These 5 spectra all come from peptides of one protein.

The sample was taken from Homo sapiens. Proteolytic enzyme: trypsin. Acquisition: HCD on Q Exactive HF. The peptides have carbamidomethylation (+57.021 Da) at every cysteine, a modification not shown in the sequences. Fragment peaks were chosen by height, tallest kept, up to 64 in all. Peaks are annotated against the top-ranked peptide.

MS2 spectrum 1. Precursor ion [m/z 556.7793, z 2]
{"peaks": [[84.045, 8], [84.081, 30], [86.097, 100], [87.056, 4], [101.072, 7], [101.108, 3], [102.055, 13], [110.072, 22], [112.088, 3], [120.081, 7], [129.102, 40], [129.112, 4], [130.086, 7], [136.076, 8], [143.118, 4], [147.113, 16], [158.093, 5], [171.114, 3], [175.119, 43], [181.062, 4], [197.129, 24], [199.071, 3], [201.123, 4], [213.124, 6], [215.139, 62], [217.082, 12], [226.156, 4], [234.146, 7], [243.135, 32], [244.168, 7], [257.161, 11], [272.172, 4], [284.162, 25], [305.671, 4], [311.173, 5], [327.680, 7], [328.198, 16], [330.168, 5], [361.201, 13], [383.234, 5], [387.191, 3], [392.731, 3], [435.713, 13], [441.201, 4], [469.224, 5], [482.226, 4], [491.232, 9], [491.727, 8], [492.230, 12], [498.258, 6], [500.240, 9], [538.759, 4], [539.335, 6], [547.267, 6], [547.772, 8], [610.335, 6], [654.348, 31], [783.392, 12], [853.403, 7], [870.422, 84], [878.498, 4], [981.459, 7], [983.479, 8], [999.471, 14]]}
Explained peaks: 175.119 = y1+ +R; 361.201 = y2+ +W; 498.258 = y3+ +H; 654.348 = y5+ +VG; 327.680 = y5++; 783.392 = y6+ +E; 870.422 = y7+ +S; 435.713 = y7++; 999.471 = y8+ +E; 500.240 = y8++; 243.135 = b2+ +LE; 330.168 = b3+ +S; 158.093 = y1-NH3+; 853.403 = y7-NH3+; 981.459 = y8-H2O+; 491.232 = y8-H2O++; 491.727 = y8-NH3++; 441.201 = b4-H2O+; 215.139 = a2+; 547.772 = precursor-H2O++; 199.071 = internal ES-H2O; 217.082 = internal ES; 84.045 = imm. E-H2O; 86.097 = imm. L/I; 102.055 = imm. E; 110.072 = imm. H; 112.088 = imm. R-NH3; 129.112 = imm. R
Candidate peptides:
1) LESEVGHWR	99%

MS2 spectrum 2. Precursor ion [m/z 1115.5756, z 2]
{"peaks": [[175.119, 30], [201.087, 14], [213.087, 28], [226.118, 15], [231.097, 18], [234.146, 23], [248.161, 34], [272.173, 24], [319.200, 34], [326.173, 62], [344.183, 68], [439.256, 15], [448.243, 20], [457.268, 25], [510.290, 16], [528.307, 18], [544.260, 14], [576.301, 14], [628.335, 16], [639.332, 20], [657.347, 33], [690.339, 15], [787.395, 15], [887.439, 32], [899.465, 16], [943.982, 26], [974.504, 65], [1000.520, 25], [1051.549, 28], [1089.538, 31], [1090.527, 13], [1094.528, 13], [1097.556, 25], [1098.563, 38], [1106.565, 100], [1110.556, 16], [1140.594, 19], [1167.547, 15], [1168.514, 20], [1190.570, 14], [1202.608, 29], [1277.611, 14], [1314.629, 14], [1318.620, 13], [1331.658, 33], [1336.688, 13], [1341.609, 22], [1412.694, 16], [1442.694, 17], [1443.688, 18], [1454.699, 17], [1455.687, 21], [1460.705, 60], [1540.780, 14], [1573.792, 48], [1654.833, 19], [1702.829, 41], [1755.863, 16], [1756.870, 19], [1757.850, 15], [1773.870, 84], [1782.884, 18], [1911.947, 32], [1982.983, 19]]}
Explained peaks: 248.161 = y2+ +TK; 319.200 = y3+ +A; 448.243 = y4+ +E; 576.301 = y5+ +Q; 690.339 = y6+ +N; 974.504 = y8+ +RQ; 1089.538 = y9+ +D; 1202.608 = y10+ +L; 1331.658 = y11+ +E; 1460.705 = y12+ +E; 1573.792 = y13+ +I; 787.395 = y13++; 1702.829 = y14+ +E; 1773.870 = y15+ +A; 887.439 = y15++; 943.982 = y16++ +I; 1000.520 = y17++ +L; 231.097 = b2+ +ET; 344.183 = b3+ +L; 457.268 = b4+ +I; 528.307 = b5+ +A; 657.347 = b6+ +E; 899.465 = b8+ +IE; 1540.780 = b13+; 1654.833 = b14+ +N; 1782.884 = b15+ +Q; 1911.947 = b16+ +E; 1982.983 = b17+ +A; 1314.629 = y11-NH3+; 1442.694 = y12-H2O+; 1443.688 = y12-NH3+; 1755.863 = y15-H2O+; 213.087 = b2-H2O+; 326.173 = b3-H2O+; 439.256 = b4-H2O+; 510.290 = b5-H2O+; 639.332 = b6-H2O+; 1106.565 = precursor-H2O++; 201.087 = internal AE; 1756.870 = y15-H2O+ isotope
Candidate peptides:
1) ETLIAEIEELDRQNQEATK	90%

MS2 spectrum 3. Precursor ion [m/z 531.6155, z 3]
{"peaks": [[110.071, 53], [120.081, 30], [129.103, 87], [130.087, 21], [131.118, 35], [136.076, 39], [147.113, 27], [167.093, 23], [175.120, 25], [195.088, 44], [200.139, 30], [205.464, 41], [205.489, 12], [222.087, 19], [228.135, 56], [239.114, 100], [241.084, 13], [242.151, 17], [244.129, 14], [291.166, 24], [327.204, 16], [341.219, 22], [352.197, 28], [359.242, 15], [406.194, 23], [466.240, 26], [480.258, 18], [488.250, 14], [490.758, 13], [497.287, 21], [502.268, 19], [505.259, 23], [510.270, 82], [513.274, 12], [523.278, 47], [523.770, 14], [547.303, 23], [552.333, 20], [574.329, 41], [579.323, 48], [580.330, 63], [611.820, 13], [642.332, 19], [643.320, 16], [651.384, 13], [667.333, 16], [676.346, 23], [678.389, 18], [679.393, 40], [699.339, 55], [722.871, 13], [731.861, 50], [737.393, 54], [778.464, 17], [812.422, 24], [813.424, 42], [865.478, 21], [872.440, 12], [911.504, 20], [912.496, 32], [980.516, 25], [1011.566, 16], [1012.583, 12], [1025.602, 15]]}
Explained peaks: 175.120 = y1+ +R; 359.242 = y3+ +AL; 574.329 = y5+ +SQ; 737.393 = y6+ +Y; 865.478 = y7+ +K; 980.516 = y8+ +D; 490.758 = y8++; 547.303 = y9++ +L; 611.820 = y10++ +E; 676.346 = y11++ +E; 242.151 = b2+ +LQ; 667.333 = y11-H2O++; 731.861 = y12-NH3++; 136.076 = imm. Y
Candidate peptides:
1) LQEELDKYSQALR	99%

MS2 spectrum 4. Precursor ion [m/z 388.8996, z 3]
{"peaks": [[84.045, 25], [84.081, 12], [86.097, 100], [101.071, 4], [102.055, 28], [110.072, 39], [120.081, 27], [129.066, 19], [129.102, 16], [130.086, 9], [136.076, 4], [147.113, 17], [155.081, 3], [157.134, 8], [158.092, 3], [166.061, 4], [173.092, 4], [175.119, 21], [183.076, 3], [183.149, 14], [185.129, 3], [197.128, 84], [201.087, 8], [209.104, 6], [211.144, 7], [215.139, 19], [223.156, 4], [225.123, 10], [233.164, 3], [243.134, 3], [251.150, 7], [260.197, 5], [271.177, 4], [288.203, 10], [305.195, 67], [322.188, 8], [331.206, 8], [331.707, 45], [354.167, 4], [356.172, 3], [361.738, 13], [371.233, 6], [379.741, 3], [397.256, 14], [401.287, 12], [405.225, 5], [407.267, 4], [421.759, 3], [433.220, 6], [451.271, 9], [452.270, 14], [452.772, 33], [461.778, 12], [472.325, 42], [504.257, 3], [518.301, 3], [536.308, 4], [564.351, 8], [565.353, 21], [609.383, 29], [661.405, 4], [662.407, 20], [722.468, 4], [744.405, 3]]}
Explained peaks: 175.119 = y1+ +R; 288.203 = y2+ +L; 401.287 = y3+ +I; 472.325 = y4+ +A; 609.383 = y5+ +H; 305.195 = y5++; 722.468 = y6+ +I; 361.738 = y6++; 397.256 = y7++ +A; 461.778 = y8++ +E; 243.134 = b2+ +EI; 158.092 = y1-NH3+; 271.177 = y2-NH3+; 452.772 = y8-H2O++; 225.123 = b2-H2O+; 354.167 = b3-H2O+; 102.055 = a1+; 215.139 = a2+; 157.134 = internal AI-CO; 173.092 = internal EA-CO; 183.076 = internal EA-H2O; 185.129 = internal AI; 201.087 = internal EA; 209.104 = internal HA; 223.156 = internal IH-CO; 251.150 = internal IH; 322.188 = internal AIH; 84.045 = imm. E-H2O; 86.097 = imm. L/I; 110.072 = imm. H
Candidate peptides:
1) EIEAIHAILR	99%

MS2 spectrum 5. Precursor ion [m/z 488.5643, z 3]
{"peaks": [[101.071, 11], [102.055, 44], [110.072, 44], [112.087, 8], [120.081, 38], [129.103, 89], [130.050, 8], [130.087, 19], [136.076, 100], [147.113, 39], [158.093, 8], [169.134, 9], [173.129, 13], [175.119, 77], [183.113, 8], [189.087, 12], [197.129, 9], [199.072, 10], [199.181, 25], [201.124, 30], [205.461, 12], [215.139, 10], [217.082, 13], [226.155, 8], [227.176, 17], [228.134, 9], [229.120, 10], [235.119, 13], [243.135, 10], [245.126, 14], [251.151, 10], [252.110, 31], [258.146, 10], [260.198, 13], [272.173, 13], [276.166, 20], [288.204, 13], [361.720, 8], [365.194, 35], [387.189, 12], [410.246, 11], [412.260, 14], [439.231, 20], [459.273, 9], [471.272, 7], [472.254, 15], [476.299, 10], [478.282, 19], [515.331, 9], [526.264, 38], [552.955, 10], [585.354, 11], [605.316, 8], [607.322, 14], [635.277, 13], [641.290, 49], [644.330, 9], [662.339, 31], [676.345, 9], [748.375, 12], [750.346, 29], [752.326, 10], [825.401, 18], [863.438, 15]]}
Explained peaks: 175.119 = y1+ +R; 276.166 = y2+ +T; 439.231 = y3+ +Y; 526.264 = y4+ +S; 641.290 = y5+ +D; 252.110 = b2+ +NH; 365.194 = b3+ +L; 478.282 = b4+ +L; 607.322 = b5+ +E; 158.093 = y1-NH3+; 752.326 = y6-H2O+; 676.345 = b6-H2O+; 102.055 = imm. E; 110.072 = imm. H; 112.087 = imm. R-NH3; 136.076 = imm. Y
Candidate peptides:
1) NHLLESEDSYTR	99%

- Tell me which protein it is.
  Thyroid receptor-interacting protein 11 (TRIP11, Q15643).